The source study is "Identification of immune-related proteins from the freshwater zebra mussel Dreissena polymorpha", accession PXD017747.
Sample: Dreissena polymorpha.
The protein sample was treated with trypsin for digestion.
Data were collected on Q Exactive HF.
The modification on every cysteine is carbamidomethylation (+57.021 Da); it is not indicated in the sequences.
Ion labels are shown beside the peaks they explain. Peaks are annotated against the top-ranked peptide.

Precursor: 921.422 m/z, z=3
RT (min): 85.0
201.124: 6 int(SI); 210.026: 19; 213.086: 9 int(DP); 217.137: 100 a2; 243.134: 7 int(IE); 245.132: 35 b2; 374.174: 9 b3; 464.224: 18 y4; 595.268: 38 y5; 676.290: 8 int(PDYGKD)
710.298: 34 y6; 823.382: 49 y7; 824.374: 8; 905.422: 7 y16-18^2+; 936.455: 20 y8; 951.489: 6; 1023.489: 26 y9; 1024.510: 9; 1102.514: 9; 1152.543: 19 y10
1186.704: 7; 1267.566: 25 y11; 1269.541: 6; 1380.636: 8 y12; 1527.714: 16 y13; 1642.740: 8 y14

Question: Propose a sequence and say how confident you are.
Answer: MIEADPDYGKDFLDESIIDMMASR (prob. 0.90)

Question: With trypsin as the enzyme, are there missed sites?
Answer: 1, located after K10.

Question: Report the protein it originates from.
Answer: Uncharacterized protein (DPMN_095934, A0A9D4R380), residues 220 to 243.

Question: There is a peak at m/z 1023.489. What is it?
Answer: The peak at m/z 1023.489 is the ion y9, which here means the last 9 residues (SIIDMMASR), charge 1+.

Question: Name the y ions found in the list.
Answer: y4, y5, y6, y7, y8, y9, y10, y11, y12, y13 and y14.